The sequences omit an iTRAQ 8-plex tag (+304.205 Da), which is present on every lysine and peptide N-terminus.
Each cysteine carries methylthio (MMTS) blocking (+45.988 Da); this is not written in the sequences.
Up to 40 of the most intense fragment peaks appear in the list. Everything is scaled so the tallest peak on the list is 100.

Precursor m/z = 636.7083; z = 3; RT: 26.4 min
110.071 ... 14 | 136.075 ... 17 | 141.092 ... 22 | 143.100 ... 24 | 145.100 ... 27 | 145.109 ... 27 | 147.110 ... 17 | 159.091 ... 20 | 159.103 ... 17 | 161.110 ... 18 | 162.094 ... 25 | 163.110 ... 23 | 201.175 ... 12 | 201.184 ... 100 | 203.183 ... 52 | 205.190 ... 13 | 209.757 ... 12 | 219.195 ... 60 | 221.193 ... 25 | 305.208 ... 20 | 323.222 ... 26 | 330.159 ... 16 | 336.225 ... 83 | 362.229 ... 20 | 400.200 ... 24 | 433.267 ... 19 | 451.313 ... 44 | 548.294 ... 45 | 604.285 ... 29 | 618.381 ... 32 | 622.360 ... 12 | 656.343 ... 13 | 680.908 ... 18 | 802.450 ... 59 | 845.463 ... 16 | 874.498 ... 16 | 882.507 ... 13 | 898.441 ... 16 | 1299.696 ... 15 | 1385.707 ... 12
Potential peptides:
- GADKQYWK: good
Chemical formula: C67[13C]21H138N21[15N]3O22
Monoisotopic mass: 1907.1033 Da
Share of listed intensity explained: 19%
Backbone bonds with an ion: 4 of 7
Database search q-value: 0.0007
Measured neutral mass: 1907.103 Da
Fragment ions: {"451.313": "y1", "680.908": "y5^2+", "362.229": "b1", "433.267": "b2", "548.294": "b3", "136.075": "imm Y", "159.091": "imm W", "305.208": "cleaved tag"}

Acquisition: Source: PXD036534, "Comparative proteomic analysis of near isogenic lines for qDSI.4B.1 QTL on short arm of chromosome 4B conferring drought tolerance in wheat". The sample under study is from Triticum aestivum. Conditions of this sample: strain: near-isogenic line pair qDSI.4B.1-8; material: flag leaf; time: 7 days after anthesis; fraction: 8. The proteins had been digested by trypsin. These spectra were measured on Q Exactive HF.